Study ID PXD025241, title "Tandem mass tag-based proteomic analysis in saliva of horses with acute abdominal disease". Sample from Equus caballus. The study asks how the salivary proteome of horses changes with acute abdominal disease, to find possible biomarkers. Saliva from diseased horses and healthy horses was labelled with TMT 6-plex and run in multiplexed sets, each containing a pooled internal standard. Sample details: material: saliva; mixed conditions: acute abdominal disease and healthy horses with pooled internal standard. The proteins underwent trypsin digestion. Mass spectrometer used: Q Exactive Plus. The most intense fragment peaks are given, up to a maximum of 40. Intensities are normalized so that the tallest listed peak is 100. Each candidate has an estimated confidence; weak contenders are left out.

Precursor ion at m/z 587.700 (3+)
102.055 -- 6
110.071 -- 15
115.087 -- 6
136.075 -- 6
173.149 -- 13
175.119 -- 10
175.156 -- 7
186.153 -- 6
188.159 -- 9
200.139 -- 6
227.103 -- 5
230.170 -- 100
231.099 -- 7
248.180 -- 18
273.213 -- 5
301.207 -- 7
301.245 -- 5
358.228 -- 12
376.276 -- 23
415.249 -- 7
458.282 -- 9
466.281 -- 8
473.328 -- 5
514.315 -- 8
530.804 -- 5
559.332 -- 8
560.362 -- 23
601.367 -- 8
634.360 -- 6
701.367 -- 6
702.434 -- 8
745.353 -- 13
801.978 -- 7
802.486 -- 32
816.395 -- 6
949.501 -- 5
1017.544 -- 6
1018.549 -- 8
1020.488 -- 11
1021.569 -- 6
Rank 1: [TMT6plex]-QGVQTTK[TMT6plex]PSK[TMT6plex] [98%]
Mods: a TMT 6/10/11-plex tag on the N-terminus, a TMT 6/10/11-plex tag on K7 and a TMT 6/10/11-plex tag on K10; Molecular formula: C69[13C]12H140N17[15N]3O22; Calculated mass: 1760.0765 Da; From protein: Immmunoglobulin lambda light chain variable region (IGL, A0A0A1E6M0); Position in protein: 182-191
Ion assignments: 376.276: y1 +K[TMT6plex], 560.362: y3 +PS, 702.434: y9++, 358.228: b1 +[TMT6plex]-Q, 415.249: b2 +G, 514.315: b3 +V, 601.367: b7++, 230.170: whole tag